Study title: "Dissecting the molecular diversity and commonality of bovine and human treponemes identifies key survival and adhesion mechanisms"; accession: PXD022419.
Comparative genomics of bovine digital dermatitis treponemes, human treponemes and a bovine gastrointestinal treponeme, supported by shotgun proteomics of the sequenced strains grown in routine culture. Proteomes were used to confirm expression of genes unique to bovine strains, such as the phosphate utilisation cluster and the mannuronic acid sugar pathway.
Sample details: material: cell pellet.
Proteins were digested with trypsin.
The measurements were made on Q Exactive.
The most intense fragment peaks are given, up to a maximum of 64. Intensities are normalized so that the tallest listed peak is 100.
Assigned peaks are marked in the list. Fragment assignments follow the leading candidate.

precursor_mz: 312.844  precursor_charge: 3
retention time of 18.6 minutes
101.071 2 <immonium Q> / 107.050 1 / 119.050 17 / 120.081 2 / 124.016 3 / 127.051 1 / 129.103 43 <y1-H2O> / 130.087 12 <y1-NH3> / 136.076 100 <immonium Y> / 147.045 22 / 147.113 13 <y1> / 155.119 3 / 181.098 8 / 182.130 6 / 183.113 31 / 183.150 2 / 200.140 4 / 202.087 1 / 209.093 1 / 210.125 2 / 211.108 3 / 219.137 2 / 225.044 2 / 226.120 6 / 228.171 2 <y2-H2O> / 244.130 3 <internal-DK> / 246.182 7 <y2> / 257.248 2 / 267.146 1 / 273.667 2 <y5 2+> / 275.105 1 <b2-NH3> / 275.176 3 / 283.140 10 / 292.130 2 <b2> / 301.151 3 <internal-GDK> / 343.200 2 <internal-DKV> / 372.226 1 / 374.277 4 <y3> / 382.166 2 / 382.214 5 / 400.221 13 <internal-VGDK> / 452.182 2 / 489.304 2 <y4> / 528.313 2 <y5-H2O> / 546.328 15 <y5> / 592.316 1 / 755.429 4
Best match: YQVGDKVK
Est. probability: 0.99
Close rivals: n/a
Molecular formula: C42H69N11O13
Monoisotopic mass: 935.5076 Da
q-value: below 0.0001
Source protein: Cytidylate kinase (rpsA, A0A0B7GP67)
Protein positions: 740-747
Precursor neutral mass: 935.510 Da